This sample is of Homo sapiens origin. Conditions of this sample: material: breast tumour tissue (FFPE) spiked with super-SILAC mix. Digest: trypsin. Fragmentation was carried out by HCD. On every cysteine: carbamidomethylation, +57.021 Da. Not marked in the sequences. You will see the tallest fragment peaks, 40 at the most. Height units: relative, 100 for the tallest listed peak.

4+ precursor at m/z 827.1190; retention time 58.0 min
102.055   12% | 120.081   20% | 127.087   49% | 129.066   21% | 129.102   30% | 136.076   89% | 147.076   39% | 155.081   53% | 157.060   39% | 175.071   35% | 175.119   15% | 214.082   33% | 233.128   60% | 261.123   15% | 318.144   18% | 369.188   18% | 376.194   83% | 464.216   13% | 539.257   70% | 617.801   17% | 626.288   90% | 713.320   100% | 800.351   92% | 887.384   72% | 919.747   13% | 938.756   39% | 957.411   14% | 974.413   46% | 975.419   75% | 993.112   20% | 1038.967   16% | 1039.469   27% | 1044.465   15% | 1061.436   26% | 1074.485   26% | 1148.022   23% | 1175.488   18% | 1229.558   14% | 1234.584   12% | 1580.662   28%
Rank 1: SSGPYGGGGQYFAKPRN[Deamidated]QGGYGGSSSSSSYGSGR
Assignment confidence: 0.65
Alternative assignments: SSGPYGGGGQYFAKPRNQ[Deamidated]GGYGGSSSSSSYGSGR 0.30
Peak labels under the best match: y1 +R (175.119); y4 +GSG (376.194); y5 +Y (539.257); y6 +S (626.288); y7 +S (713.320); y8 +S (800.351); y9 +S (887.384); y10 +S (974.413); y11 +S (1061.436); y13 +GG (1175.488); y17 (1580.662); y21++ (1038.967); y22++ +A (1074.485); y23++ +F (1148.022); y24++ +Y (1229.558); y28+++ (919.747); y29+++ +G (938.756); y30+++ +Y (993.112); b2 +SS (175.071); y5-H2O++ (261.123); b2-H2O (157.060); b3-H2O (214.082); a2 (147.076); int(GP-CO) (127.087); int(GP) (155.081); int(GPY) (318.144); int(PRN[Deamidated]) (369.188); F immonium (120.081); Y immonium (136.076); y21++ iso1 (1039.469)